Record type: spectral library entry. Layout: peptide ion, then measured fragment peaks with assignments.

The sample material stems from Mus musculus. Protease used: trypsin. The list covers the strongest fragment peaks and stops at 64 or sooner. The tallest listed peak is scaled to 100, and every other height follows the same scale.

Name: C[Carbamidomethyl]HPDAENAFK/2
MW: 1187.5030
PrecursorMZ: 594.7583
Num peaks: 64
102.06 9 Imm-E
110.07 29 Imm-H
120.08 42 Imm-F
129.10 25 y1-H2O
130.09 12 y1-NH3
133.04 7 a1
136.08 56
147.11 19 y1
158.09 8
166.06 7
175.09 6
175.12 14
201.09 5 internal AE
207.09 10
213.09 5 internal PD
219.15 5
225.08 8
235.11 55
253.07 28
263.10 12
265.12 15
270.10 21 a2
280.09 4 b2-H2O
281.07 52
284.12 5 internal PDA
294.18 13 y2
298.10 100 b2
380.17 5
413.17 8 internal PDAE
446.21 6 y8++
462.27 16
462.72 5
463.21 14
463.28 4
463.73 7
465.26 6
479.26 9 y4
493.25 20
506.23 6 y9-NH3++
510.18 6 b4
514.74 6 y9++
527.20 6
570.25 4
576.30 4
577.28 9
578.30 6
581.22 9 b5
586.24 5 precursor-NH3++
598.25 15 internal PDAENA
660.33 14
661.33 16 y6-H2O
679.34 15 y6
700.31 4
710.25 5 b6
745.31 5
761.38 11
762.38 19
794.37 7 y7
824.30 7 b7
874.39 5 y8-NH3
891.42 92 y8
895.33 10 b8
924.44 7
925.44 24
Conf.: secure

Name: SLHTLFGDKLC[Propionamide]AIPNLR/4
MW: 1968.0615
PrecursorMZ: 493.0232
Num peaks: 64
104.02 3
110.07 11 Imm-H
120.08 21 Imm-F
129.10 9
130.03 2
136.08 3
147.06 5
147.11 2
157.13 3
158.09 2 y1-NH3
173.13 4 a2
175.12 12 y1
187.14 2
201.12 6 b2
212.10 6 internal PN
239.11 3 internal HT
241.64 2 y4-NH3++
246.09 2 internal C[Propionamide]A
250.15 14 y4++
254.15 2
262.66 5
271.18 2 y2-NH3
288.20 3 y2
320.17 3 b3-H2O
325.19 3 internal IPN
336.20 5
338.18 8 b3
359.17 2 internal LC[Propionamide]A
385.22 3 y3-NH3
402.25 9 y3
414.23 2 internal GDKL
421.22 3 b4-H2O
439.23 7 b4
440.24 2
482.27 8 y4-NH3
483.27 2
484.27 4
484.76 5
499.30 100 y4
524.32 2 a5
534.30 8 b5-H2O
538.26 2
547.80 3 b10-H2O++
552.31 6 b5
556.81 2 b10++
560.29 2
561.30 2 b15+++
565.29 2
588.28 2
591.32 5
609.30 3
612.39 2 y5
629.83 2
643.83 2 b11++
659.32 2
665.35 4
679.35 2 b12++
683.42 2 y6
699.38 4 b6
806.38 3
857.47 5 y7
871.43 6 b8
888.46 5
970.54 2 y8
Conf.: probable